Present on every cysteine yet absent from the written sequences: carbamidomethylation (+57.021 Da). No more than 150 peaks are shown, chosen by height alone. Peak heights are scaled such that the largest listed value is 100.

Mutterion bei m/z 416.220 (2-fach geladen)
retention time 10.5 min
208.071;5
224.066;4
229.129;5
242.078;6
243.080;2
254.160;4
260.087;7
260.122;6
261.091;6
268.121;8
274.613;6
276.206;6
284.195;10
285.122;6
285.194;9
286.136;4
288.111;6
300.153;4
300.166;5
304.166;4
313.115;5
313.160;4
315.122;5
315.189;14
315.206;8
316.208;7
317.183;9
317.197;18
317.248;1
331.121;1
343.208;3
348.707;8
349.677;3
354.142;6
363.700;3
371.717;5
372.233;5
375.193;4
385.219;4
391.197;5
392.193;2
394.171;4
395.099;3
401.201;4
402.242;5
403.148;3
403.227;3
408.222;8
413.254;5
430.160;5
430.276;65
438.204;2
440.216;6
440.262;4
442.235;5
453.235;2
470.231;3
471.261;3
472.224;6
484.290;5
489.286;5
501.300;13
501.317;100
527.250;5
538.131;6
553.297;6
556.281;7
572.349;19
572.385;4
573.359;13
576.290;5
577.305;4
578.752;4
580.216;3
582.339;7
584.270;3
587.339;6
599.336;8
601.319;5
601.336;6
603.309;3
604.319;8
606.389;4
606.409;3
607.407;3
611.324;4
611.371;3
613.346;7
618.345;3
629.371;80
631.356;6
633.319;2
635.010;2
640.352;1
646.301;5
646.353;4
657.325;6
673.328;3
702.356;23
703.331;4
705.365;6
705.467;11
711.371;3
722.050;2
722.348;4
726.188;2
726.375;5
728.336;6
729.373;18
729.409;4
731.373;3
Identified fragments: 317.197 y3 +AAR; 430.276 y4 +I; 501.317 y5 +A; 572.349 y6 +A; 629.371 y7 +G; 315.189 y7(2+); 260.087 b3 +DSG; 331.121 b4 +A; 657.325 b8; 229.129 y2-NH3; 300.166 y3-NH3; 413.254 y4-NH3; 484.290 y5-NH3; 242.078 b3-H2O; 313.115 b4-H2O; 243.080 b3-H2O 13C
Leading candidate: DSGAAIAAR - 0.99
Mods: none
Elemental formula: C33H58N12O13
Bond coverage: 6 of 8
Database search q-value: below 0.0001
Protein's organism: Brucella abortus
Neutral mass: 830.425 Da
Order not fixed by the main ion series: D1-S2

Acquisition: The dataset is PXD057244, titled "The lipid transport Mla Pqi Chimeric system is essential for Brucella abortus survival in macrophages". The specimen is from Brucella abortus. Experimental condition: material: cell lysate; extract: Strep-tag affinity pull-down of MpcA (MagStrep XT beads). The proteins were cleaved with trypsin. Mass spectrometer: timsTOF Pro.